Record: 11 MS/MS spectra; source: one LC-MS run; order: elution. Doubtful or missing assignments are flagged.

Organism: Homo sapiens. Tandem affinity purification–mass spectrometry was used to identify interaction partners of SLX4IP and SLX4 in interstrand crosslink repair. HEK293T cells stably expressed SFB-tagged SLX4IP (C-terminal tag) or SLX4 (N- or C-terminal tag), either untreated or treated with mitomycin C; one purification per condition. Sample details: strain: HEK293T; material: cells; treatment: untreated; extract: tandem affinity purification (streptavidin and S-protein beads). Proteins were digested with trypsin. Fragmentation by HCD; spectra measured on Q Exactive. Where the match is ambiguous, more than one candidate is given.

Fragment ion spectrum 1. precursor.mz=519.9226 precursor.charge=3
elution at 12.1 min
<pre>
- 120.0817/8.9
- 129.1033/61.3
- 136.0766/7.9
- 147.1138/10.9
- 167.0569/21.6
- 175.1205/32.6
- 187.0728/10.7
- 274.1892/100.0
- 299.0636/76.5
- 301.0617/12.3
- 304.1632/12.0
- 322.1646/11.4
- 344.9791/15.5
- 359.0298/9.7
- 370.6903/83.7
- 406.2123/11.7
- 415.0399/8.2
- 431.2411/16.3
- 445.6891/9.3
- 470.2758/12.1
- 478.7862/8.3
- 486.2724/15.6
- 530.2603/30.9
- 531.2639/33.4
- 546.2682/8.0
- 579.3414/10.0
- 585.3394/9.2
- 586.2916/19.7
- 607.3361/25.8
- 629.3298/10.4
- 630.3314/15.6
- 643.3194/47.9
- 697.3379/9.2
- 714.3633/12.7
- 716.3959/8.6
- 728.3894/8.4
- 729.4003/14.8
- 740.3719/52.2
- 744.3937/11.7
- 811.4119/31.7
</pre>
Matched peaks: y2 = 274.19, y1 = 175.12, y4 = 486.27, immonium F = 120.08
Possible identities:
- KFAM[Oxidation]KEM[Dioxidation]GTPDVR [40%]

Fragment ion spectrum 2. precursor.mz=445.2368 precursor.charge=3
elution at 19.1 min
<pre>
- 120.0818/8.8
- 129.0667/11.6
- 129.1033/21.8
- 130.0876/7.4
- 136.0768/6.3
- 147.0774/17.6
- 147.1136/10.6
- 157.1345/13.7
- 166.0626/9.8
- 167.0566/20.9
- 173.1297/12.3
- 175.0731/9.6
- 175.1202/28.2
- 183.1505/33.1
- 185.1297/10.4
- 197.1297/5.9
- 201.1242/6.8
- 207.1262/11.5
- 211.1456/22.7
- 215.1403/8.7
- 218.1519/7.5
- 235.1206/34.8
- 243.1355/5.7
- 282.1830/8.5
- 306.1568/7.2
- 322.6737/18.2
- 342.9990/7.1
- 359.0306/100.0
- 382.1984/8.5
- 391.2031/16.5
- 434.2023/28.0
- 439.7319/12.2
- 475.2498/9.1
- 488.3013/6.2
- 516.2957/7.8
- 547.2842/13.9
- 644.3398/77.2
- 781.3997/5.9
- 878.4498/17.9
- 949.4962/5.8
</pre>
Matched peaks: y6 = 644.34, y1 = 175.12, y4 = 434.20, y6++ = 322.67, y8 = 878.45, a2 = 147.08, y7++ = 391.20, y5 = 547.28, y8++ = 439.73, b2 = 175.07, y9++ = 475.25, internal PLA = 282.18, y7-H2O++ = 382.20, internal PLAPH = 516.30, internal APH = 306.16, y7 = 781.40, y9 = 949.50
Possible identities:
- SSPLAPHPISGDR [99%]

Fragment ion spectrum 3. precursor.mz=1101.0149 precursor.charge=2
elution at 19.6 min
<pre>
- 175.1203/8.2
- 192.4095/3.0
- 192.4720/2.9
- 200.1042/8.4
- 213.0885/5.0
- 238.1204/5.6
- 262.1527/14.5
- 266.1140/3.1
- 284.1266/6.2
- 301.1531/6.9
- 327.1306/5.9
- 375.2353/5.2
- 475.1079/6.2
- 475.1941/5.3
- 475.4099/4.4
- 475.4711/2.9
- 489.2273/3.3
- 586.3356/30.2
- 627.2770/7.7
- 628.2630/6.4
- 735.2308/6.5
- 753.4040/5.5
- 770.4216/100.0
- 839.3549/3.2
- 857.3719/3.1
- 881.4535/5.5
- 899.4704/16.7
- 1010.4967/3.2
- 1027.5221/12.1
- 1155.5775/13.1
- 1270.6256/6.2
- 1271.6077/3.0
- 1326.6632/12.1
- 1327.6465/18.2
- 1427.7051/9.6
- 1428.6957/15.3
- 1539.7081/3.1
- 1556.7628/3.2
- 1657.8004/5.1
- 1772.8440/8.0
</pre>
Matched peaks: y7 = 770.42, y5 = 586.34, y12 = 1327.65, y8 = 899.47, y13 = 1428.70, y2 = 262.15, y10 = 1155.58, y9 = 1027.52, internal AQ = 200.10, y1 = 175.12, b6-H2O = 627.28, internal TAQ = 301.15, b6-NH3 = 628.26, b3-H2O = 284.13, y11 = 1270.63, y8-H2O = 881.45, y7-NH3 = 753.40, y3 = 375.24, y15 = 1657.80, b2-H2O = 213.09, y9-NH3 = 1010.50, y14 = 1556.76, y14-NH3 = 1539.71, b8-NH3 = 857.37
Possible identities:
- ETAQNTQTGN[Deamidated]QQEPSPNLSR [98%]

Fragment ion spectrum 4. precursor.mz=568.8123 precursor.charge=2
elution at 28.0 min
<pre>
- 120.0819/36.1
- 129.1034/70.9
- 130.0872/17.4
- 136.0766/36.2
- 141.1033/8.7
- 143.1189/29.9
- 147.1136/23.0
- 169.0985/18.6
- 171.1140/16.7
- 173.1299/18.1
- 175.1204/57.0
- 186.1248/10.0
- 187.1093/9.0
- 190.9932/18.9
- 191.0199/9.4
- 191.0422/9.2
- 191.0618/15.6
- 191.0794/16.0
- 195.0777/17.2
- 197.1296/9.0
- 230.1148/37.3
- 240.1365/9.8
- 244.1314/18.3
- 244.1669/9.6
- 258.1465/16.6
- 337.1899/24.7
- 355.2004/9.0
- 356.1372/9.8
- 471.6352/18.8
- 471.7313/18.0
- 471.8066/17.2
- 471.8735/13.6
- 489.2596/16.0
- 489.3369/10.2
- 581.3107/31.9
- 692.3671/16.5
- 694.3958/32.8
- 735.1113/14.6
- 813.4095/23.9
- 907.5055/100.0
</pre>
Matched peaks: y9 = 907.51, y1 = 175.12, b2 = 230.11, immonium F = 120.08, y6 = 694.40, y5 = 581.31
Possible identities:
- TQGGVIFATSR [65%]

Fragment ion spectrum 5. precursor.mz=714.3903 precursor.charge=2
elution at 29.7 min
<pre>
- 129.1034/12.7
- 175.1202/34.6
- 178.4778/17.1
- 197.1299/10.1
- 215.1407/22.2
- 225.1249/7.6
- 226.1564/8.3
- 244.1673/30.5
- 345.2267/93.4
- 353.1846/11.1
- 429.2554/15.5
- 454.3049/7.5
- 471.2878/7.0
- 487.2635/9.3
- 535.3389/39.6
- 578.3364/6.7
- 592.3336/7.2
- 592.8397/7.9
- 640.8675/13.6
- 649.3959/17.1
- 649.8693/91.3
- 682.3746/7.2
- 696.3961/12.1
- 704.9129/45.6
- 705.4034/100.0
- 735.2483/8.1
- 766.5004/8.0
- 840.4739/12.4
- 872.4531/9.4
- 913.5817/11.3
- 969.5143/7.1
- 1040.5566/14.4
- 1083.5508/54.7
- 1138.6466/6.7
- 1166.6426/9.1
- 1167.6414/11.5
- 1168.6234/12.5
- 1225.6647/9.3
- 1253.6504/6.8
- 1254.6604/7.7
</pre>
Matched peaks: y3 = 345.23, y11++ = 649.87, b9 = 1083.55, y1 = 175.12, a2 = 215.14, y7++ = 429.26, y9-NH3 = 1040.56, y11-H2O++ = 640.87, y10-NH3 = 1168.62, b7 = 840.47, y10-H2O = 1167.64, b3-H2O = 353.18, a11 = 1225.66, b11 M+1 = 1254.66, b2-H2O = 225.12, y8-NH3 = 969.51, b11 = 1253.65
Possible identities:
- ELQAELRQN[Deamidated]GLR [90%]

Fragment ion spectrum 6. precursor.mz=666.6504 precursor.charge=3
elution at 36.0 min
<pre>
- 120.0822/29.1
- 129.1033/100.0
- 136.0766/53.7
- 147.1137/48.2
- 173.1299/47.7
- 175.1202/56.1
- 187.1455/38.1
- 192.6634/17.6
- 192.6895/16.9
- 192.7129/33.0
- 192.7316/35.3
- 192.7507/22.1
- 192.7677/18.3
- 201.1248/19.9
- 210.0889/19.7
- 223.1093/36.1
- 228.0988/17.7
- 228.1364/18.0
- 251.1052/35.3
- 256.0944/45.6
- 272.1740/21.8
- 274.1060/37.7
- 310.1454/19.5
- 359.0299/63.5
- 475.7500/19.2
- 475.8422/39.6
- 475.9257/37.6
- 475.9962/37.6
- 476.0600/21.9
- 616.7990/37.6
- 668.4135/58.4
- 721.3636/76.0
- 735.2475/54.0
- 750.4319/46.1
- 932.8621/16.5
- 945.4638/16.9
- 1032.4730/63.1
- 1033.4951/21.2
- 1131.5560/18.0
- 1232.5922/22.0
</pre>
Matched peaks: y1-H2O = 129.10, y6 = 721.36, y9 = 1032.47, immonium Y = 136.08, y1 = 147.11, b3-H2O = 256.09, b3 = 274.11, y11++ = 616.80, y11 = 1232.59, y2 = 310.15, y10 = 1131.56, y8 = 945.46
Possible identities:
- DGTESYLTVSSHPNSLM[Dioxidation]K [40%]

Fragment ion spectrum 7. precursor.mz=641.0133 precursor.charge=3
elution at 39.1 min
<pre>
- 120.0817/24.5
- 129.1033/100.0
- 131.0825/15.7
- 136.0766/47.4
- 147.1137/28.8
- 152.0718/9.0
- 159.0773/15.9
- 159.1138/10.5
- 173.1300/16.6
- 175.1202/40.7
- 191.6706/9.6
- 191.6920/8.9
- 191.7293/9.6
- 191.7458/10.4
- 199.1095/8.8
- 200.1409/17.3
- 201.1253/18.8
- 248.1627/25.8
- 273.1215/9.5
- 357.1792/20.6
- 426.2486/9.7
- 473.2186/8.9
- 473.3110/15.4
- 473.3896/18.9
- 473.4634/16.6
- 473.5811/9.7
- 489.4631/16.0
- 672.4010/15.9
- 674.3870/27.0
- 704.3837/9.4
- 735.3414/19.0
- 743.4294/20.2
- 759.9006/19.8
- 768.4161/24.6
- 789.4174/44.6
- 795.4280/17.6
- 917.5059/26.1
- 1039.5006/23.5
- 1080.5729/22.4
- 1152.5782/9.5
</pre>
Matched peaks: y1-H2O = 129.10, immonium Y = 136.08, y8 = 789.42, y1 = 147.11, y7 = 674.39, y9 = 917.51, y2 = 248.16, y14++ = 768.42, y10 = 1080.57, internal LQD = 357.18, y14-NH3++ = 759.90, y4-NH3++ = 201.13, b2 = 159.08, a2 = 131.08, b3 = 273.12, y13++ = 704.38
Possible identities:
- ASNLQDLVYKN[Deamidated]GQAGITK [99%]

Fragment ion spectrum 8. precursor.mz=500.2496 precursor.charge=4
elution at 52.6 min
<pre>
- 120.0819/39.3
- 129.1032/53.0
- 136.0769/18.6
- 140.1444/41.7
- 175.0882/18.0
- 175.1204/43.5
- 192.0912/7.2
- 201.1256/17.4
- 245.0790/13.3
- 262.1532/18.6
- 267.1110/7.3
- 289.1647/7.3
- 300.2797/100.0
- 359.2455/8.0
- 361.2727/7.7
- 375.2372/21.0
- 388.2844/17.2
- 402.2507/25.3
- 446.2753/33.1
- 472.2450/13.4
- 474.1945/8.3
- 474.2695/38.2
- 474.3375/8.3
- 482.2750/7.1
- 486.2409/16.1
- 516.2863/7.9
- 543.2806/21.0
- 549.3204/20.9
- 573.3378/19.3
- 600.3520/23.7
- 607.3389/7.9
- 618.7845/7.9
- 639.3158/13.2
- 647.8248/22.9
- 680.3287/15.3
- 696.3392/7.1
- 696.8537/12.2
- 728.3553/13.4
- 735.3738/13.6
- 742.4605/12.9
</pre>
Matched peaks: y1 = 175.12, y4 = 446.28, y6-CH4SO = 600.35, b5 = 543.28, y3 = 375.24, y2 = 262.15, b4 = 472.25, y13++ = 728.36
Possible identities:
- KVDEAPSEDLLVAM[Oxidation]ALSR, carrying a potassium ion in place of a proton (+37.956 Da) at an undetermined site [35%]

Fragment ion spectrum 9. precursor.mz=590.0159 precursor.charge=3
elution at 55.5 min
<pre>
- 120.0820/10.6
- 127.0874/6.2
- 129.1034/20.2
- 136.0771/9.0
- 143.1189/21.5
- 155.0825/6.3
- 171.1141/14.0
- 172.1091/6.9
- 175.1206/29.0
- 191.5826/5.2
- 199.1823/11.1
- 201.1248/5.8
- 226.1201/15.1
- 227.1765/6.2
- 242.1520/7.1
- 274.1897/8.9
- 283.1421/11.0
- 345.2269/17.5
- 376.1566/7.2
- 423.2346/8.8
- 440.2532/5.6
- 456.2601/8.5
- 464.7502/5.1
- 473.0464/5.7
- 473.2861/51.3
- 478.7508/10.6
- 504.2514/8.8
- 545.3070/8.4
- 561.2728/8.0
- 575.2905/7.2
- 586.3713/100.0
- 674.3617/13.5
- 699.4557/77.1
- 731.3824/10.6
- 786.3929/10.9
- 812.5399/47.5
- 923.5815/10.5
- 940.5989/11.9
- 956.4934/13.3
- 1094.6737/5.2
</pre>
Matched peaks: y5 = 586.37, y6 = 699.46, y4 = 473.29, y7 = 812.54, y1 = 175.12, a2 = 143.12, y3 = 345.23, internal PQ = 226.12, b2 = 171.11, b6 = 674.36, b9 = 956.49, y8 = 940.60, internal LL-CO = 199.18, internal GPQ = 283.14, b7 = 731.38, b9++ = 478.75, y8-NH3 = 923.58, y2 = 274.19, internal VKM[Oxidation]E = 504.25, y4-NH3 = 456.26, internal M[Oxidation]EV = 376.16, b5 = 575.29, internal QL = 242.15, internal GP = 155.08, internal GP-CO = 127.09, internal LL = 227.18, y10 = 1094.67
Possible identities:
- AVKM[Oxidation]EVGPQLLLQAVR [99%]

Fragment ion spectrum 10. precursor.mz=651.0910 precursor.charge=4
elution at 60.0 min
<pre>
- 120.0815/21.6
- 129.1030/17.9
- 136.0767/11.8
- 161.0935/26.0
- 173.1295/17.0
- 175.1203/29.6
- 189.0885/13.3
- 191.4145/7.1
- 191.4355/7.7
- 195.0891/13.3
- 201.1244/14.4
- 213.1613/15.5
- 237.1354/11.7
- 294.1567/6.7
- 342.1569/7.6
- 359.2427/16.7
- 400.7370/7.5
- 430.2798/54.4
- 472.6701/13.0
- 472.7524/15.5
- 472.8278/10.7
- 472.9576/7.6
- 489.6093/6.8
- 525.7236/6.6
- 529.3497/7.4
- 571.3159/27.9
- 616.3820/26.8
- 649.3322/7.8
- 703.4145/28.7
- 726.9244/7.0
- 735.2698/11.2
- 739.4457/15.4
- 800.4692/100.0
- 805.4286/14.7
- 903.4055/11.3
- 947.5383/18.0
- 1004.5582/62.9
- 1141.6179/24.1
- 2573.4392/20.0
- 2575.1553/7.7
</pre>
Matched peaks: y8 = 800.47, y10 = 1004.56, y4 = 430.28, y1 = 175.12, y7 = 703.41, y11++ = 571.32, y6 = 616.38, a2 = 161.09, y11 = 1141.62, immonium F = 120.08, y9 = 947.54, y3 = 359.24, internal VL = 213.16, b2 = 189.09, internal HG = 195.09, internal VH = 237.14, b8 = 903.41, internal HGF = 342.16, y8++ = 400.74, y5 = 529.35, y14++ = 726.92, internal VHG = 294.16, b9++ = 525.72
Possible identities:
- TSGRGPW[Dioxidation]EM[Oxidation]VLVVHGFPSSVAALR [80%]

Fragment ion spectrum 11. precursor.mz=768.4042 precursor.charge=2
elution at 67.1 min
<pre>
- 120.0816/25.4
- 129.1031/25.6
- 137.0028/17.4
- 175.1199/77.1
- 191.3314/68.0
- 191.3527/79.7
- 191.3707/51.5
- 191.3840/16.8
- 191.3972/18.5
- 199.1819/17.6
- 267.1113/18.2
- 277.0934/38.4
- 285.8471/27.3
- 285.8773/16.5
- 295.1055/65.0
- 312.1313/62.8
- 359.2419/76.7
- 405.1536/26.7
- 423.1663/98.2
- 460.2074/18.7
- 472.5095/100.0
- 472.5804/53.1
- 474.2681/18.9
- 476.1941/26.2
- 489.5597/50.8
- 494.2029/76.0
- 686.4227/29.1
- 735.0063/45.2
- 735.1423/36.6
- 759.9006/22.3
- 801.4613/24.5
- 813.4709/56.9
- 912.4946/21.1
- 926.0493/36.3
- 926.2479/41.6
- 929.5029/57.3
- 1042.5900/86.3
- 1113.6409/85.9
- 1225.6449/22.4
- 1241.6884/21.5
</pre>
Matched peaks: b3 = 423.17, y9 = 1042.59, y10 = 1113.64, y1 = 175.12, y3 = 359.24, b4 = 494.20, b2 = 295.11, y8 = 929.50, b2-H2O = 277.09, y6 = 686.42, b3-H2O = 405.15, b4-H2O = 476.19, y7 = 801.46, y11 = 1241.69, y8-NH3 = 912.49, y4 = 474.27, a2 = 267.11
Possible identities:
- [Formyl]-EHQALQDLVDLAR [85%]